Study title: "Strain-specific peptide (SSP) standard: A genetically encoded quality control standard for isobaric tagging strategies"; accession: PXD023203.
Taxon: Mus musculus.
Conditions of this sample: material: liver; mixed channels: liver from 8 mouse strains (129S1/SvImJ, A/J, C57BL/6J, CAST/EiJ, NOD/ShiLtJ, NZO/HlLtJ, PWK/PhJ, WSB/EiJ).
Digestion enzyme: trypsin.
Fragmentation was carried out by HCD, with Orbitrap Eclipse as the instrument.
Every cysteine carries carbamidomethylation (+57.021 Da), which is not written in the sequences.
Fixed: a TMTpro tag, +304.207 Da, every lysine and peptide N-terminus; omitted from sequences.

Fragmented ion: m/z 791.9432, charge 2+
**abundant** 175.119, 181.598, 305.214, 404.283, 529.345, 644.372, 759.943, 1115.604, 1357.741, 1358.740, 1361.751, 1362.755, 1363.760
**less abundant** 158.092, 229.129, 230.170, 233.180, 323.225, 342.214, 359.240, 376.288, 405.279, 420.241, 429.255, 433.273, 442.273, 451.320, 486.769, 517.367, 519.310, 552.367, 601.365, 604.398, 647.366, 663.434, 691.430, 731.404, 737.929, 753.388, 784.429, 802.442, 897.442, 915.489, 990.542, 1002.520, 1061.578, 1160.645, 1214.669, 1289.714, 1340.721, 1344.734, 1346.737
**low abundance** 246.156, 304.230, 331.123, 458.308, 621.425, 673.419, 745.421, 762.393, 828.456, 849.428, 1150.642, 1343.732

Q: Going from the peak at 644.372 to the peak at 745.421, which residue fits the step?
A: Peak-to-peak difference 101.049; matches threonine (T), residue mass 101.048.

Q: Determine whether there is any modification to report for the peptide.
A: Yes: oxidation on M5.

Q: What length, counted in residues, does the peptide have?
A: Residues: 12.

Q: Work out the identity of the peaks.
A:
175.119,y1 +R
246.156,y2 +A
359.240,y3 +L
458.308,y4 +V
529.345,y5 +A
644.372,y6 +D
745.421,y7 +T
404.283,b1 +V
517.367,b2 +L
604.398,b3 +S
691.430,b4 +S
158.092,y1-NH3
229.129,y2-NH3
342.214,y3-NH3
828.456,y8-CH4SO
915.489,y9-CH4SO
1002.520,y10-CH4SO
1115.604,y11-CH4SO
673.419,b4-H2O
990.542,b7-CH4SO
1061.578,b8-CH4SO
1160.645,b9-CH4SO
376.288,a1
663.434,a4
759.943,precursor-CH4SO++
305.214,intact tag

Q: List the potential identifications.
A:
1) VLSSM(+15.99)TDAVLAR (near certain)

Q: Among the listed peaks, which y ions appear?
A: y1, y2, y3, y4, y5, y6 and y7.

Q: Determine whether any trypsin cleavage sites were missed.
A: No missed cleavages.

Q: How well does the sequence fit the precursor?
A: The expected m/z is 791.9433, making the error -0.1 ppm.